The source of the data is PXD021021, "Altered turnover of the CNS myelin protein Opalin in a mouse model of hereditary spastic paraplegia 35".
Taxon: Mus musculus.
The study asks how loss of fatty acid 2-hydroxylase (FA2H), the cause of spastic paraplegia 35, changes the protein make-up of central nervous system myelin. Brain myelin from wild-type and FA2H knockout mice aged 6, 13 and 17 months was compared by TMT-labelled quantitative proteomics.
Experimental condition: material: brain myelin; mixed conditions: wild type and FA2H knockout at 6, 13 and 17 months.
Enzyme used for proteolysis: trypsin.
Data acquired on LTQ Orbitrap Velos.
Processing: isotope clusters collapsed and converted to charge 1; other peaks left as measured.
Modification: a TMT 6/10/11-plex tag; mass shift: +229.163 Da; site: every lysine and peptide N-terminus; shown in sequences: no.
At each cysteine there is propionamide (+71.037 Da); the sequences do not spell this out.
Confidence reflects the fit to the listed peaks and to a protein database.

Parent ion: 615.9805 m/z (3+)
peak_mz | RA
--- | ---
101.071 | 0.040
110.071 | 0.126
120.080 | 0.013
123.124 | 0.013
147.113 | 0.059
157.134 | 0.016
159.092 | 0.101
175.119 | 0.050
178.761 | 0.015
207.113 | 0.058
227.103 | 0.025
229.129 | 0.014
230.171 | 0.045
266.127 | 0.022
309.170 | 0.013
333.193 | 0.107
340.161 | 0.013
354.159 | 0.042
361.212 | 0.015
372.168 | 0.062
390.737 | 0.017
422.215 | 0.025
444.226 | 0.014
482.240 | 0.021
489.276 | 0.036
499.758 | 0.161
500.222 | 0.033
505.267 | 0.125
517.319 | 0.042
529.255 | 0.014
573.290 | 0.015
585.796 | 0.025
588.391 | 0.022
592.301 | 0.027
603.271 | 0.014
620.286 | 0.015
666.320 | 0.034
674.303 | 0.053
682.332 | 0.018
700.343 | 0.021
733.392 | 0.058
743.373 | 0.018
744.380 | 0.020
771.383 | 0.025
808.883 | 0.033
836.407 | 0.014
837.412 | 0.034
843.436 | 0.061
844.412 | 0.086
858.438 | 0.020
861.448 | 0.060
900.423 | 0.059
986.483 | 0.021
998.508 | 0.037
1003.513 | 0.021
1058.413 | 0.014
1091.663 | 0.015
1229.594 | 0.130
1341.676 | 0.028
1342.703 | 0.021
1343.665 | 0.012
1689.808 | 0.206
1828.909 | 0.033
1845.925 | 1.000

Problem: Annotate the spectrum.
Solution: 175.12 y1 | 505.27 y3 | 620.29 y4 | 1003.51 y8 | 1229.59 y10 | 743.37 y12^2 | 361.21 b1 | 489.28 b2 | 843.44 b5 | 1341.68 b10 | 836.41 b12^2 | 603.27 y4-NH3 | 674.30 y5-NH3 | 858.44 y7-NH3 | 986.48 y8-NH3 | 1845.93 precursor | 101.07 immonium Q | 230.17 intact tag

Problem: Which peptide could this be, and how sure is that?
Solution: MQQPEQALADCRR 0.99

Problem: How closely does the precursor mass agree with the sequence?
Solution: Calculated m/z: 615.9802; error: +0.5 ppm.

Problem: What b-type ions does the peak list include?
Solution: b1, b2, b5, b10 and b12.

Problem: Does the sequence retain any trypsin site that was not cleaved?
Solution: 1, namely after R12.